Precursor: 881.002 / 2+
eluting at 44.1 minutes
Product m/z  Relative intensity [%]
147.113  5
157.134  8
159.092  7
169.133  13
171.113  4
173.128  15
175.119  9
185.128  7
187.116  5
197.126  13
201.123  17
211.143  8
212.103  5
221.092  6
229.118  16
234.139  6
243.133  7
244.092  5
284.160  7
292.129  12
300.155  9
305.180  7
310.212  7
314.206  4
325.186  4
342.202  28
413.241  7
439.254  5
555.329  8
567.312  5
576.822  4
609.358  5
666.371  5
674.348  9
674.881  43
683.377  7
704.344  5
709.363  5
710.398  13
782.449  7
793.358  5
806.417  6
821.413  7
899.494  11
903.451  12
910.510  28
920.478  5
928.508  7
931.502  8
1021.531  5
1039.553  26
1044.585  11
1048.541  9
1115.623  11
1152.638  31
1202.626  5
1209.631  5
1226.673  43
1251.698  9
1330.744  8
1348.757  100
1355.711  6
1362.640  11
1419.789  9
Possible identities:
- IDIAPVLEGAVQHIASK [0.99]
Mods: none
Calculated monoisotopic mass: 1759.9832 Da
Matched intensity: 64%
Order taken from the database: I1-D2, G9-A10, H13-I14, A15-S16
Peaks accounted for: 147.113 is y1+, 305.180 is y3+, 555.329 is y5+, 683.377 is y6+, 782.449 is y7+, 910.510 is y9+, 1039.553 is y10+, 1152.638 is y11+, 576.822 is y11++, 1251.698 is y12+, 1348.757 is y13+, 674.881 is y13++, 1419.789 is y14+, 710.398 is y14++, 229.118 is b2+, 342.202 is b3+, 413.241 is b4+, 609.358 is b6+, 1021.531 is y10-H2O+, 1330.744 is y13-H2O+, 666.371 is y13-NH3++, 201.123 is a2+, 314.206 is a3+, 157.134 is int. IA-CO, 169.133 is int. PV-CO, 171.113 is int. AV, 185.128 is int. IA, 197.126 is int. PV, 243.133 is int. LE, 300.155 is int. DIA, 310.212 is int. PVL, 439.254 is int. PVLE, 567.312 is int. PVLEGA

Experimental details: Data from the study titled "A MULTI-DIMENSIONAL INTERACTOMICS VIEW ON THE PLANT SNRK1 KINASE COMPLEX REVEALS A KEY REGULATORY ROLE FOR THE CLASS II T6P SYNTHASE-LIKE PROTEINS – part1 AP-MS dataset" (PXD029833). The sample was prepared from Arabidopsis thaliana. Cleaved with trypsin.